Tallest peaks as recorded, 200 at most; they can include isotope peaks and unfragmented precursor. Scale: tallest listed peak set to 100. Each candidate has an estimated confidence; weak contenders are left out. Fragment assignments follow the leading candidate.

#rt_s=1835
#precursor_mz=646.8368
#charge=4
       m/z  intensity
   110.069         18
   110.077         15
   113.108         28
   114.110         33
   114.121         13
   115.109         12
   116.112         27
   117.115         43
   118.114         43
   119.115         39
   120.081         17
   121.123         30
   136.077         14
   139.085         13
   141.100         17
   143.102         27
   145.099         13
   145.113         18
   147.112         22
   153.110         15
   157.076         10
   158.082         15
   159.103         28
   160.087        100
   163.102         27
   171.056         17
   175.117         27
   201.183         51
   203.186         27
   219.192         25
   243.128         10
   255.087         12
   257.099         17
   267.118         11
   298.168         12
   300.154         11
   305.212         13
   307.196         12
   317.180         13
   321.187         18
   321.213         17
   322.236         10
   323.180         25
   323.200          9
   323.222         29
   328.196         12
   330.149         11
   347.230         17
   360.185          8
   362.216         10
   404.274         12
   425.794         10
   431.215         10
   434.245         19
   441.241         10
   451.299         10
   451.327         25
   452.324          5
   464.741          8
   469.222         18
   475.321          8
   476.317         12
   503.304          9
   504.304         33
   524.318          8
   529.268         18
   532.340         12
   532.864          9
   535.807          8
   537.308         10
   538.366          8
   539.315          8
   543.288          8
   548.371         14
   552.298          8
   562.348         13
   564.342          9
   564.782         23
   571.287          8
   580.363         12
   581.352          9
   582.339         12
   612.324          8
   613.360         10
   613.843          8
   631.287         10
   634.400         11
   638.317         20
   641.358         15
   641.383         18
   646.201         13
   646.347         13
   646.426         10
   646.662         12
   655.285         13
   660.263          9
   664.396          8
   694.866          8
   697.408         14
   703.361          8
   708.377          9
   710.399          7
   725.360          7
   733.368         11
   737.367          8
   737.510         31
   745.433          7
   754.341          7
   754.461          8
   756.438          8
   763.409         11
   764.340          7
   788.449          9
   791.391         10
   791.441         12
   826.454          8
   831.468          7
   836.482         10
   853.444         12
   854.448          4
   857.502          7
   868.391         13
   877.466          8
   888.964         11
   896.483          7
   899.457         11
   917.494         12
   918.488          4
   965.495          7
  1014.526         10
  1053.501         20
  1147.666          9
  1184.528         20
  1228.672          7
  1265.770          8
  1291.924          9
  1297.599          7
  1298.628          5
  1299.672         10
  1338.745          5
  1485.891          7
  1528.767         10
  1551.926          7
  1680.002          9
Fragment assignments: reporter (117.12), reporter (118.11), reporter (119.12), reporter (114.11), reporter (113.11), reporter (116.11), y1 (451.33), b9^2 (564.78), b10^2 (638.32), y17-18^2 (1053.50), imm H (110.07), b8^2 (529.27), y2-18 (562.35), reporter (114.12), intact tag (305.21), y5 (853.44), reporter (115.11), b1 (404.27), y2 (580.36), y13-17^2 (888.96), b7^2 (464.74), b11^2 (694.87), y5+i (854.45)
ID: [iTRAQ8plex]-VGGTDGHEAFLLTEGSEEK[iTRAQ8plex], 0.90
Error: -3.7 ppm
Share of listed intensity explained: 22%
Bond coverage: 9 of 18
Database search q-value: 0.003
Protein match: Mitofusin-2 (Mfn2, Q80U63)
Position in protein: 136-154
Order not fixed by the main ion series: G2-H7, L12-E14, G15-E17

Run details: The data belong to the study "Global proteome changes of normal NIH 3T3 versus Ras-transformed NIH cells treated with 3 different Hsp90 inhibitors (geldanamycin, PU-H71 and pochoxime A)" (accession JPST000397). Organism: Mus musculus. Conditions of this sample: material: cultured fibroblast cells; time: 24 h treatment; medium: DMEM with 10% fetal bovine serum; mixed in run: normal NIH-3T3 and Ras-transformed NIH-3T3 cells treated with vehicle (DMSO), geldanamycin, PU-H71 or pochoxime A. The protein sample was treated with trypsin for digestion. Instrument | TripleTOF 5600.